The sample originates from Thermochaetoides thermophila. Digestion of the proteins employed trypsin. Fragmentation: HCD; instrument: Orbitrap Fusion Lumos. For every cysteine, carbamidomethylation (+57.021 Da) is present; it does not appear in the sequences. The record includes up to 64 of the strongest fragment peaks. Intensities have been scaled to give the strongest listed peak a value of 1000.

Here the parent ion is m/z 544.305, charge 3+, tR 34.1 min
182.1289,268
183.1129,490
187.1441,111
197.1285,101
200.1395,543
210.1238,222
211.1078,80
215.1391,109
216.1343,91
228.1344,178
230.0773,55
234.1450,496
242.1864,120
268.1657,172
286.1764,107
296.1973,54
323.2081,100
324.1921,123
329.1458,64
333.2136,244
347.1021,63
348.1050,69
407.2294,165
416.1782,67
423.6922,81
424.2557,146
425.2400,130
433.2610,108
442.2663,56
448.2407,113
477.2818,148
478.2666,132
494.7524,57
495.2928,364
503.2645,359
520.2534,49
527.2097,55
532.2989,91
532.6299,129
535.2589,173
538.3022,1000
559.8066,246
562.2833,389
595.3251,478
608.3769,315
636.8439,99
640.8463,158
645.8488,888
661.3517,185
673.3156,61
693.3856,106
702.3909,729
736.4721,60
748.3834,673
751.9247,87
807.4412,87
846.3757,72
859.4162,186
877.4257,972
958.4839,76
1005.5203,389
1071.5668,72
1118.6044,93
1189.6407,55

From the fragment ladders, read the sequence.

The neutral mass is 1629.893 Da for the 3+ precursor at m/z 544.305.

For the y series, read from the C-terminus and start from water plus a proton (19.018):
y2 234.1450: +215.1272 = a gap (could be K + S, in either order)
y3 333.2136: +99.0686 = V
y4 448.2407: +115.0271 = D
y5 562.2833: +114.0426 = N
y6 661.3517: +99.0684 = V
y7 748.3834: +87.0317 = S
y8 877.4257: +129.0423 = E
y9 1005.5203: +128.0946 = K
y10 1118.6044: +113.0841 = L/I
y11 1189.6407: +71.0363 = A
Delta (MH+ - last y): 441.26 = a gap of unknown composition

b ladder, read from the N-terminal end, beginning with a proton (1.007):
b2 228.1344: +227.1271 = a gap (could be A + R, or L/I + N, or Q + V, in either order)
b4 442.2663: +214.1319 = a gap (could be L/I + T, in either order)

Partial sequence: [227.1271 Da][214.1319 Da]ALKESVNDV[215.1272 Da]. Mass does not tell L from I, so L stands for either.

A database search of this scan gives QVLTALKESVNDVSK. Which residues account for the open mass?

QV accounts for the 227.1271 gap (calc. 227.127).
LT accounts for the 214.1319 gap (calc. 214.132).
SK accounts for the 215.1272 gap (calc. 215.127).
The peptide's calculated mass is 1629.894 Da.

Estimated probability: 99%
Fragment assignments: 234.1450 (y2), 333.2136 (y3), 448.2407 (y4), 562.2833 (y5), 661.3517 (y6), 748.3834 (y7), 877.4257 (y8), 1005.5203 (y9), 503.2645 (y9++), 1118.6044 (y10), 559.8066 (y10++), 1189.6407 (y11), 595.3251 (y11++), 645.8488 (y12++), 702.3909 (y13++), 751.9247 (y14++), 228.1344 (b2), 442.2663 (b4), 216.1343 (y2-H2O), 859.4162 (y8-H2O), 494.7524 (y9-NH3++), 636.8439 (y12-H2O++), 693.3856 (y13-H2O++), 210.1238 (b2-H2O), 211.1078 (b2-NH3), 323.2081 (b3-H2O), 324.1921 (b3-NH3), 424.2557 (b4-H2O), 425.2400 (b4-NH3), 495.2928 (b5-H2O), 608.3769 (b6-H2O), 736.4721 (b7-H2O), 433.2610 (b8-H2O++), 640.8463 (b12-H2O++), 200.1395 (a2), 538.3022 (precursor-H2O+++), 187.1441 (int LT-CO), 197.1285 (int LT-H2O), 215.1391 (int LT), 230.0773 (int ND), 242.1864 (int LK), 268.1657 (int LTA-H2O), 286.1764 (int LTA), 329.1458 (int VND), 416.1782 (int SVND)